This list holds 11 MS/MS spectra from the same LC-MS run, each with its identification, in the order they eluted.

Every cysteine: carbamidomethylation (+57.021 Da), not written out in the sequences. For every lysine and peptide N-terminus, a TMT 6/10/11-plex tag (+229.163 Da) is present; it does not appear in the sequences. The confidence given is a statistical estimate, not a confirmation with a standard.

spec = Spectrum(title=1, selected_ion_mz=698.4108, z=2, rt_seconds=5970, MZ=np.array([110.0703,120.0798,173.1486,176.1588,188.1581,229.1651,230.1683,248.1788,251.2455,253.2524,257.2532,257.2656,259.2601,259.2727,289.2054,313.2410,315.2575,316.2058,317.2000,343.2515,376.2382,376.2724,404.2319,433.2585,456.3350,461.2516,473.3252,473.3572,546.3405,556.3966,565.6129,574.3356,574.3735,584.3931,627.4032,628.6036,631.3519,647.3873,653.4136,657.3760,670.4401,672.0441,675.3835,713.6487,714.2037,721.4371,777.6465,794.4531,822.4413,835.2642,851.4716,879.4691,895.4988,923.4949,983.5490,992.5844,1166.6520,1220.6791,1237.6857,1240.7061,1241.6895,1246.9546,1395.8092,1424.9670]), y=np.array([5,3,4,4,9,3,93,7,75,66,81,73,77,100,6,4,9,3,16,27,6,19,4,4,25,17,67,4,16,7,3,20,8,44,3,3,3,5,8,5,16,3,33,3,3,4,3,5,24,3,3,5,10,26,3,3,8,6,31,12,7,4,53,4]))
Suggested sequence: SSGITFTPK (prob. 0.99)
Molecular formula: C58[13C]8H108N12[15N]2O18
Backbone bonds with an ion: 8 of 8
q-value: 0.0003
Taxon: Mytilus galloprovincialis
Neutral mass: 1394.807 Da
Explained peaks:
120.0798 immonium F
230.1683 whole tag
289.2054 a1
317.2000 b1
376.2382 a2
376.2724 y1
404.2319 b2
433.2585 a3
461.2516 b3
473.3252 y2
546.3405 a4
574.3356 b4
574.3735 y3
647.3873 a5
657.3760 b5-H2O
675.3835 b5
721.4371 y4
794.4531 a6
822.4413 b6
895.4988 a7
923.4949 b7
992.5844 y7
1395.8092 prec

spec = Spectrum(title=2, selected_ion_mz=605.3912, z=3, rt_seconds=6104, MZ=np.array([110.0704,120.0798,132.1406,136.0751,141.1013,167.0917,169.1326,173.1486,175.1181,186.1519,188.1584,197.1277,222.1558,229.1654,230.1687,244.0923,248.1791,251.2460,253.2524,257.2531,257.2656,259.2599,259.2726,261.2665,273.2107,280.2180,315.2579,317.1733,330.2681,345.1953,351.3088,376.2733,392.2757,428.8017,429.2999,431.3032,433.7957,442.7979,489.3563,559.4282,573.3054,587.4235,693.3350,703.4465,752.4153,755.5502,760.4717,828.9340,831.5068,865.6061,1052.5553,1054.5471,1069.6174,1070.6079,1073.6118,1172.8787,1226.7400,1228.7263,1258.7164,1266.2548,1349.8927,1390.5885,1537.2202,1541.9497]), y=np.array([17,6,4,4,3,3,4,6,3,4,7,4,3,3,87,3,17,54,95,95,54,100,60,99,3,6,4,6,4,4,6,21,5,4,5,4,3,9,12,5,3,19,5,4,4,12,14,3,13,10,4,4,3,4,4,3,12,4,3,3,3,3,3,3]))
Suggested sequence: KPVTVAGDVLK (prob. 0.90)
Molecular formula: C75[13C]12H151N16[15N]3O21
Backbone bonds with an ion: 9 of 10
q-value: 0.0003
Taxon: Mytilus galloprovincialis
Neutral mass: 1813.152 Da
Explained peaks:
230.1687 whole tag
376.2733 y1
392.2757 b3++
433.7957 b4-H2O++
442.7979 b4++
489.3563 y2
559.4282 a1
587.4235 b1
703.4465 y4
755.5502 a3
760.4717 y5
831.5068 y6
1226.7400 b8

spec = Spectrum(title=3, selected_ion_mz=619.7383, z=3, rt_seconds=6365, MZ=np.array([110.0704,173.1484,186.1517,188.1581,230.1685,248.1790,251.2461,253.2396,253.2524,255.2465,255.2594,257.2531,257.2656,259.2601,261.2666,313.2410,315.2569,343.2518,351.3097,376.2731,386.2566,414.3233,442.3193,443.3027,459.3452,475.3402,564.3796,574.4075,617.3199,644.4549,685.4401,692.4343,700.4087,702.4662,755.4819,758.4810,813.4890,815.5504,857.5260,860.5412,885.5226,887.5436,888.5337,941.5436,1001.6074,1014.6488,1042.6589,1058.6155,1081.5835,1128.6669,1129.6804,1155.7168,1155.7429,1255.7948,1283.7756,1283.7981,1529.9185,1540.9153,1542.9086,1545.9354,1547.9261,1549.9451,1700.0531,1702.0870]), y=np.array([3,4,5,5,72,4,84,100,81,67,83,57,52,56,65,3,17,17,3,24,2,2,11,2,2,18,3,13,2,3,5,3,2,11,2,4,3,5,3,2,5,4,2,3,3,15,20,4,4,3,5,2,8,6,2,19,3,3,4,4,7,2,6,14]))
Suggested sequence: IVKNELQVVK (prob. 0.99)
Molecular formula: C77[13C]12H156N17[15N]3O21
Backbone bonds with an ion: 7 of 9
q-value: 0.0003
Taxon: Mytilus galloprovincialis
Neutral mass: 1856.193 Da
Explained peaks:
230.1685 whole tag
315.2569 a1
343.2518 b1
376.2731 y1
414.3233 a2
442.3193 b2
475.3402 y2
574.4075 y3
685.4401 y4-NH3
702.4662 y4
815.5504 y5
1042.6589 b5
1155.7429 b6
1283.7981 b7

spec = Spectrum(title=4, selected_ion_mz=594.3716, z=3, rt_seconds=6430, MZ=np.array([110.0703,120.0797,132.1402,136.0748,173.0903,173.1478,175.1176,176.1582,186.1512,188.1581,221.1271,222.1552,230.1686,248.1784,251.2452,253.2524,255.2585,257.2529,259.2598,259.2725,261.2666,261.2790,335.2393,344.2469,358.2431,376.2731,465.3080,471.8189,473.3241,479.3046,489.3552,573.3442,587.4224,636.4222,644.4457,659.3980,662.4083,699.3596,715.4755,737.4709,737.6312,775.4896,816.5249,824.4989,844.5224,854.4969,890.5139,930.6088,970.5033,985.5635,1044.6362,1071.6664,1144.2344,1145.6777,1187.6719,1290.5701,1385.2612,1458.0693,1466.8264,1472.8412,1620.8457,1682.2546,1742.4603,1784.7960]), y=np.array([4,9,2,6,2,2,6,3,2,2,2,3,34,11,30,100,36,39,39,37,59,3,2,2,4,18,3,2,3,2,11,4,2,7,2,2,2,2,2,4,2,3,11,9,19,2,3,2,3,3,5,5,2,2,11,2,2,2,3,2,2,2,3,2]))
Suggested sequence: KGAEISTFIK (prob. 0.99)
Molecular formula: C74[13C]12H144N15[15N]3O21
Backbone bonds with an ion: 9 of 9
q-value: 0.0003
Taxon: Mytilus galloprovincialis
Neutral mass: 1780.093 Da
Explained peaks:
120.0797 immonium F
230.1686 whole tag
358.2431 b3++
376.2731 y1
479.3046 b5++
489.3552 y2
573.3442 b7++
587.4224 b1
636.4222 y3
644.4457 b2
715.4755 b3
737.4709 y4
816.5249 a4
824.4989 y5
844.5224 b4
1044.6362 b6
1145.6777 b7

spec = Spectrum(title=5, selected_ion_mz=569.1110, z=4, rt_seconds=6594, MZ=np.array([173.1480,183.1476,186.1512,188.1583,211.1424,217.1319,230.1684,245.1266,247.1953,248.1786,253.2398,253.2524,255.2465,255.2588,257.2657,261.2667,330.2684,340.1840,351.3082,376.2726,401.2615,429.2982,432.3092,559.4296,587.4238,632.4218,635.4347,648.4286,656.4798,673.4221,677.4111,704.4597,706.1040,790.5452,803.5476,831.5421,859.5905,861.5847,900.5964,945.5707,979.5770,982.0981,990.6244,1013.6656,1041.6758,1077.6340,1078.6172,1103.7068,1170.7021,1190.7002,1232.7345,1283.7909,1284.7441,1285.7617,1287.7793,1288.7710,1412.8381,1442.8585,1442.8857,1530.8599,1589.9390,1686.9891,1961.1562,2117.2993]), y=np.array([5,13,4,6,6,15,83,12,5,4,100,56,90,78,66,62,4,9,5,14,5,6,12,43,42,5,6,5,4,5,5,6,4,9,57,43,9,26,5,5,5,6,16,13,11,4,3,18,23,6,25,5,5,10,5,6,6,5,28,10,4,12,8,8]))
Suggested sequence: KPFPIELEAGKK (prob. 0.99)
Molecular formula: C96[13C]16H185N19[15N]4O25
Backbone bonds with an ion: 10 of 11
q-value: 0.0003
Neutral mass: 2272.415 Da
Explained peaks:
230.1684 whole tag
340.1840 internal-PIE
376.2726 y1
559.4296 a1
587.4238 b1
656.4798 a2
673.4221 y8++
790.5452 y3
803.5476 a3
831.5421 b3
861.5847 y4
990.6244 y5
1041.6758 b5
1103.7068 y6
1170.7021 b6
1232.7345 y7
1283.7909 b7
1412.8381 b8
1442.8857 y9
1589.9390 y10
1686.9891 y11

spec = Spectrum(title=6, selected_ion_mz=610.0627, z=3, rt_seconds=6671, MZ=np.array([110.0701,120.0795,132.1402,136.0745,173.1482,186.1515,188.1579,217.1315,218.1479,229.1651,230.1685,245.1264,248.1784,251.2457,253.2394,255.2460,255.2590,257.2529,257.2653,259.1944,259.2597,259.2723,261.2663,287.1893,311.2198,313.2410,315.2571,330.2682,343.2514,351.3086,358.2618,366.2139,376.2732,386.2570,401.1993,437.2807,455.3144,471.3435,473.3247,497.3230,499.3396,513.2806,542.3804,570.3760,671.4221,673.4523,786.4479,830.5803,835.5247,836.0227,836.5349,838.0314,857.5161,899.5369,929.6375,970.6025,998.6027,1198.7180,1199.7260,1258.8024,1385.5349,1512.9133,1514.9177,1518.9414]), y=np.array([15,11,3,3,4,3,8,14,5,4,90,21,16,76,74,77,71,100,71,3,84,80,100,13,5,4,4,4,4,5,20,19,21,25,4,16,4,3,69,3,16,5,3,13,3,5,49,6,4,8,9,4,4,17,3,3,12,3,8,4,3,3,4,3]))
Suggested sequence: GVLATDLVKPK (prob. 0.99)
Molecular formula: C76[13C]12H153N16[15N]3O21
Backbone bonds with an ion: 10 of 10
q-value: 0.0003
Taxon: Mytilus galloprovincialis
Neutral mass: 1827.166 Da
Explained peaks:
230.1685 whole tag
259.1944 a1
287.1893 b1
358.2618 a2
376.2732 y1
386.2570 b2
401.1993 internal-LATD
455.3144 y2-H2O
471.3435 a3
473.3247 y2
499.3396 b3
542.3804 a4
570.3760 b4
671.4221 b5
786.4479 b6
830.5803 y3
899.5369 b7
970.6025 a8
998.6027 b8
1258.8024 y7

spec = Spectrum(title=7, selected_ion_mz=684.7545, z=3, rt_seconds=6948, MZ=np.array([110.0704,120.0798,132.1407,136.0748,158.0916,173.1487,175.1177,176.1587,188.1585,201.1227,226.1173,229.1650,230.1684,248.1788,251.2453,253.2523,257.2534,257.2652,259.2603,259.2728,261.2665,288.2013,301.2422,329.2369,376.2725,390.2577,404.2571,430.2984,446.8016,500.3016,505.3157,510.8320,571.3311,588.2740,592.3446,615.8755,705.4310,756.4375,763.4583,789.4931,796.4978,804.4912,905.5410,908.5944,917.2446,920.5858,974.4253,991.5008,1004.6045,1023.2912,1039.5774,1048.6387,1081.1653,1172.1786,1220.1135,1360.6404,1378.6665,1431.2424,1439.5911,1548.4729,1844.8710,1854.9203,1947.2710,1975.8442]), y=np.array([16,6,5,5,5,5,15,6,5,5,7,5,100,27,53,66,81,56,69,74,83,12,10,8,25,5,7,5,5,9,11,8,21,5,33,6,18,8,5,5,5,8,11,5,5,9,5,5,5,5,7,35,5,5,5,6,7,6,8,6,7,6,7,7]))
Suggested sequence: KYGIQVTVLSEK (prob. 0.99)
Molecular formula: C86[13C]12H165N18[15N]3O25
Backbone bonds with an ion: 9 of 11
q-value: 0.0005
Taxon: Mytilus galloprovincialis
Neutral mass: 2051.242 Da
Explained peaks:
136.0748 immonium Y
230.1684 whole tag
376.2725 y1
404.2571 b3++
505.3157 y2
592.3446 y3
615.8755 b7-H2O++
705.4310 y4
789.4931 b3-H2O
804.4912 y5
905.5410 y6
920.5858 b4
1004.6045 y7
1048.6387 b5

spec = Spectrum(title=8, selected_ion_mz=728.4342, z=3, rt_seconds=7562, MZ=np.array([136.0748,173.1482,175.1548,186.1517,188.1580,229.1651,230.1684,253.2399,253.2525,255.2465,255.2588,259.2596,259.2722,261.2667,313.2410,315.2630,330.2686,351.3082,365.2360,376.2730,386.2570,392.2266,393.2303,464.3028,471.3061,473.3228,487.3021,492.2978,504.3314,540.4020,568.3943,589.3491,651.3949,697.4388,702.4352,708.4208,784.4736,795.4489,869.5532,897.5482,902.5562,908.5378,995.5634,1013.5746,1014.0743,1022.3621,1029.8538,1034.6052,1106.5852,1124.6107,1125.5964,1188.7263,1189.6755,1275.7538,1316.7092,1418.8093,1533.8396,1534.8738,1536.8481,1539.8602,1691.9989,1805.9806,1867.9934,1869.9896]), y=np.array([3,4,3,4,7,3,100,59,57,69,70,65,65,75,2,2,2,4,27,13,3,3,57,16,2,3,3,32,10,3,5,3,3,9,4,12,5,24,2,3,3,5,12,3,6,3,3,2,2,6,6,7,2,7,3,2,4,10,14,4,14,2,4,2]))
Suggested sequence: YVPLKESISGFQK (prob. 0.99)
Molecular formula: C94[13C]12H170N19[15N]3O26
Backbone bonds with an ion: 12 of 12
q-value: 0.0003
Neutral mass: 2182.281 Da
Explained peaks:
136.0748 immonium Y
230.1684 whole tag
365.2360 a1
376.2730 y1
393.2303 b1
464.3028 a2
487.3021 y2-NH3
492.2978 b2
504.3314 y2
568.3943 internal-PLK
589.3491 b3
651.3949 y3
697.4388 internal-PLKE
702.4352 b4
708.4208 y4
784.4736 internal-PLKES
795.4489 y5
897.5482 internal-PLKESI
908.5378 y6
995.5634 y7
1106.5852 y8-H2O
1124.6107 y8
1188.7263 b6
1275.7538 b7
1691.9989 y11

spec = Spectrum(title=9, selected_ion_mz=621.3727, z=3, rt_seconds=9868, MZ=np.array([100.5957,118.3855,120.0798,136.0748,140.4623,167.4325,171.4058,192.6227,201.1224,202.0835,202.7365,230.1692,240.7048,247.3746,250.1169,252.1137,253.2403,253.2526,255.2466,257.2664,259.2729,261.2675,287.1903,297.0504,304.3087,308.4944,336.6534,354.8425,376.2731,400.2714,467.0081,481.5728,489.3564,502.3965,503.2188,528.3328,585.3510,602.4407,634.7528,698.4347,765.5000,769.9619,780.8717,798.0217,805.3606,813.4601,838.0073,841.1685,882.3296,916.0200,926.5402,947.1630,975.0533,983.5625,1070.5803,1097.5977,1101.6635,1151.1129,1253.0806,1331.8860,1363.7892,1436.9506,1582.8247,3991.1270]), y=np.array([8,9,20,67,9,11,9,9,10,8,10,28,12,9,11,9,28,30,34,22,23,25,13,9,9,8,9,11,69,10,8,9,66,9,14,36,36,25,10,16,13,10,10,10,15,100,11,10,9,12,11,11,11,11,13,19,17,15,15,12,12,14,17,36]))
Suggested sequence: GLQGIDLGNYLIK (prob. 0.99)
Molecular formula: C80[13C]8H146N18[15N]2O23
Backbone bonds with an ion: 12 of 12
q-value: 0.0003
Taxon: Mytilus galloprovincialis
Neutral mass: 1861.096 Da
Explained peaks:
136.0748 immonium Y
230.1692 whole tag
287.1903 b1
376.2731 y1
400.2714 b2
489.3564 y2
528.3328 b3
585.3510 b4
602.4407 y3
698.4347 b5
765.5000 y4
813.4601 b6
926.5402 b7
983.5625 b8
1097.5977 b9

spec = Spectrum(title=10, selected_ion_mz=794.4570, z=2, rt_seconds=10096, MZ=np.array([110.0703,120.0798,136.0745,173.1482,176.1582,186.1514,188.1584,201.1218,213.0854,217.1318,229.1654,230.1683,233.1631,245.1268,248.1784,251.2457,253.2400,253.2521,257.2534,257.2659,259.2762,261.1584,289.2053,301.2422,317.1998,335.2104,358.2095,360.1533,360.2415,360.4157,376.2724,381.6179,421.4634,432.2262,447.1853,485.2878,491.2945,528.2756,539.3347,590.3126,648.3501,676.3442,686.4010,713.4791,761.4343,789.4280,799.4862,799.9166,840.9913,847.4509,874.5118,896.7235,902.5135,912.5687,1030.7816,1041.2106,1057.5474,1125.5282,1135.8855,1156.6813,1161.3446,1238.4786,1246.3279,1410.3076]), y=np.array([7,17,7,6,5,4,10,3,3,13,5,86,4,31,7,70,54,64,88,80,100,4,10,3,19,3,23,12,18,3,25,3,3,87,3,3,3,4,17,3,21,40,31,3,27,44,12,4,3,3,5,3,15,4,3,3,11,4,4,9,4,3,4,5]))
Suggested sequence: SDPFLIFYK (prob. 0.99)
Molecular formula: C73[13C]8H120N12[15N]2O18
Backbone bonds with an ion: 7 of 8
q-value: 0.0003
Taxon: Mytilus galloprovincialis
Neutral mass: 1586.899 Da
Explained peaks:
120.0798 immonium F
136.0745 immonium Y
230.1683 whole tag
289.2053 a1
317.1998 b1
358.2095 internal-PFL
360.1533 internal-DPF
376.2724 y1
432.2262 b2
539.3347 y2
648.3501 a4
676.3442 b4
686.4010 y3
761.4343 a5
789.4280 b5
799.4862 y4
874.5118 a6
902.5135 b6
912.5687 y5
1156.6813 y7

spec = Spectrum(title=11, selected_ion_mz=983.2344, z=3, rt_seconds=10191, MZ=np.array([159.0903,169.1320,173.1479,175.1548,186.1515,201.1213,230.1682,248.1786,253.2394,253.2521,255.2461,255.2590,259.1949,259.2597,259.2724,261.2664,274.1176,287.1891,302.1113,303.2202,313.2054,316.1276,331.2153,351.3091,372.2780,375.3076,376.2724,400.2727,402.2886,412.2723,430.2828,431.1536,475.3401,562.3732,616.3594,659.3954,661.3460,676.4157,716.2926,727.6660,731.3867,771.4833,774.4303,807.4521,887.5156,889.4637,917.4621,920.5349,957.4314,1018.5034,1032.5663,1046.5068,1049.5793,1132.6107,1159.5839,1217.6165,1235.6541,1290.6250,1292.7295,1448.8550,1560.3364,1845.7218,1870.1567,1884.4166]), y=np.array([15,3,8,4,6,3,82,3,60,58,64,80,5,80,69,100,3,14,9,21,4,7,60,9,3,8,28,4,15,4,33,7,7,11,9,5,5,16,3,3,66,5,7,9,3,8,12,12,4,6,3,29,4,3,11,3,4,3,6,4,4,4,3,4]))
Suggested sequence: GLTCLLVVGIEDPVRPEVPNAIK (prob. 0.90)
Molecular formula: C127[13C]8H229N31[15N]2O37S
Backbone bonds with an ion: 9 of 22
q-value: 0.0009
Taxon: Mytilus galloprovincialis
Neutral mass: 2946.681 Da
Explained peaks:
230.1682 whole tag
259.1949 a1
287.1891 b1
372.2780 a2
376.2724 y1
400.2727 b2
661.3460 b4
676.4157 y10++
771.4833 y5
774.4303 b5
887.5156 b6
1448.8550 y11

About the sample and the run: The sample derives from Mytilus galloprovincialis. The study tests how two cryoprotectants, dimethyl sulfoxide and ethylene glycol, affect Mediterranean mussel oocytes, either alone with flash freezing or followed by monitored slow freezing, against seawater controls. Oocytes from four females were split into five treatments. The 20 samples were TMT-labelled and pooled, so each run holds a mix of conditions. Conditions of this sample: material: oocytes; multiplexed conditions: seawater control, DMSO 1.5 M, ethylene glycol 1.5 M, each cryoprotectant with flash freezing or monitored slow freezing; fraction: 7. Digested with trypsin. Acquisition instrument: LTQ Orbitrap Elite.